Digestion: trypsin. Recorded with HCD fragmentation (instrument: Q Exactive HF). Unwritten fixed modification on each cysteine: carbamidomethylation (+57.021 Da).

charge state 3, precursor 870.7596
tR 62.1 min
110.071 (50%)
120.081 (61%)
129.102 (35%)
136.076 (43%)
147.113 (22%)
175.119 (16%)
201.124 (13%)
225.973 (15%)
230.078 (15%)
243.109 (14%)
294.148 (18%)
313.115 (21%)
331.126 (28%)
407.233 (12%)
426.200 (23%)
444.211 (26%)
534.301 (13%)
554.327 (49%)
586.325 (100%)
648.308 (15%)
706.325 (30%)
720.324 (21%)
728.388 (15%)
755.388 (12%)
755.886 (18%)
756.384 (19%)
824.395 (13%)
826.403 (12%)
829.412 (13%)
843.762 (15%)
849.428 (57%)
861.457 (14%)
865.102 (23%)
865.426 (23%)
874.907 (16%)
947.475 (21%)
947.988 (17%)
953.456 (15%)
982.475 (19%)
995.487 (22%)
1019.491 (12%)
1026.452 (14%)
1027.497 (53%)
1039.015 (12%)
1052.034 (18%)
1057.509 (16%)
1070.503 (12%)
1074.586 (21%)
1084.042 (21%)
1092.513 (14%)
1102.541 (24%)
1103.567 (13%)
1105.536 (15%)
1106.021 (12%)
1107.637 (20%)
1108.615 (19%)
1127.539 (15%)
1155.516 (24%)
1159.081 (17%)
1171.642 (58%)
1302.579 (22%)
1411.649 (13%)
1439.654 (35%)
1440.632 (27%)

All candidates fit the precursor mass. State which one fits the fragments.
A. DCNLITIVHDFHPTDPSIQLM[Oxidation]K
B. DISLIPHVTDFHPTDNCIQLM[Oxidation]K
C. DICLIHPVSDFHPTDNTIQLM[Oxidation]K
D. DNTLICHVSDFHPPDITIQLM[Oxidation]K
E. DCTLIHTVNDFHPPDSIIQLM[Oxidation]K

The answer is DNTLICHVSDFHPPDITIQLM[Oxidation]K, option D. Compare the matched b and y ions: 6 for A, 5 for B, 6 for C, 21 for D and 6 for E.

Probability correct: 99%
Interpreted peaks: immonium H 110.071 | immonium F 120.081 | y1-H2O 129.102 | y1 147.113 | b2 230.078 | y2 294.148 | b3-H2O 313.115 | b3 331.126 | y3 407.233 | b4-H2O 426.200 | b4 444.211 | y10-CH4SO^2+ 554.327 | y10^2+ 586.325 | b12^2+ 720.324 | y12^2+ 728.388 | y14^2+ 829.412 | p-CH4SO^3+ 849.428 | y16^2+ 947.475 | b8 953.456 | y17^2+ 1027.497 | y18-CH4SO^2+ 1052.034 | y9 1074.586 | y18^2+ 1084.042 | b19^2+ 1102.541 | y10-CH4SO 1107.637 | b10 1155.516 | b20^2+ 1159.081 | y10 1171.642 | b11 1302.579 | a12 1411.649 | b12 1439.654